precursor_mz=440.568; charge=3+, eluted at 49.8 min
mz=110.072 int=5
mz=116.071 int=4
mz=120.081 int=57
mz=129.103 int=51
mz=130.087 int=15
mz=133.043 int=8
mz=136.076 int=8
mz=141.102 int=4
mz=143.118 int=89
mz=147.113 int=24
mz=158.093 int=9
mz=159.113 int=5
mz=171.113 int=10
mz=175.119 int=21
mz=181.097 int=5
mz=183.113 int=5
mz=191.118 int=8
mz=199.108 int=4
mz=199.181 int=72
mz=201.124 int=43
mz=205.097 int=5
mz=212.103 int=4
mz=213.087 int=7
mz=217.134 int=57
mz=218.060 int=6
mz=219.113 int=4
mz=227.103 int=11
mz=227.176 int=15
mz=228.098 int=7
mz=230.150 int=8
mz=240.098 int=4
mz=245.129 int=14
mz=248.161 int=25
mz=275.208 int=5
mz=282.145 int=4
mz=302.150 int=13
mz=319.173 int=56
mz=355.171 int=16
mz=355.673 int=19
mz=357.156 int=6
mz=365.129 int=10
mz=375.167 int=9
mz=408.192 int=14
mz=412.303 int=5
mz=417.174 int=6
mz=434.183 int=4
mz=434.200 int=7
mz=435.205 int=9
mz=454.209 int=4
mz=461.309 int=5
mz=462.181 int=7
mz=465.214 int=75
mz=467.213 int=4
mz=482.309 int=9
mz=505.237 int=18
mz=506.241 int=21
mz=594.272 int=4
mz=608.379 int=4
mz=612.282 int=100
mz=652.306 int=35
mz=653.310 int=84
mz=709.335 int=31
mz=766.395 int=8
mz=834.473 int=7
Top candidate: DLQEPEFSVKK, good, 90%
PTMs: none
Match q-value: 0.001
Organism: Mus musculus
Neutral mass: 1318.682 Da
Fragment annotation:
120.081	Imm-F
129.103	y1-18
130.087	y1-17
147.113	y1
201.124	a2
275.208	y2
461.309	y4
608.379	y5
834.473	y7

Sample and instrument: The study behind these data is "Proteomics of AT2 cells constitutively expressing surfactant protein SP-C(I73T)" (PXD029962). Derived from Mus musculus. Sample conditions: strain: C57BL/6J; material: isolated lung alveolar type 2 cells; genotype: Sftpc I73T knock-in with Emc3 deletion in AT2 cells (I73T/CreERT;Emc3 flox/flox). Protease used: trypsin. Instrument: Q Exactive HF; fragmentation: HCD.